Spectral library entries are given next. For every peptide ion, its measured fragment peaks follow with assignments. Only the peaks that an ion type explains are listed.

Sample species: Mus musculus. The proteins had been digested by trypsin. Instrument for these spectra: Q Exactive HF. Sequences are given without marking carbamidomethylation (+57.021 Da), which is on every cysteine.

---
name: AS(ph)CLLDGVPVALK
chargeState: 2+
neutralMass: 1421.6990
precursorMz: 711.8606
ms2:
  129.104: 124  # y1-H2O
  130.088: 83  # y1-NH3
  133.045: 60  # imm C(cam)
  147.116: 134  # y1
  199.182: 41  # LL-CO internal
  227.178: 44  # LL internal
  260.203: 129  # y2
  268.167: 273  # PVA internal
  301.098: 503  # b3-H3PO4
  331.236: 260  # y3
  414.183: 210  # b4-H3PO4
  527.358: 1000  # y5
  683.453: 462  # y7
  798.484: 815  # y8
  911.557: 832  # y9
  1024.663: 241  # y10
Match confidence: almost certain, 99%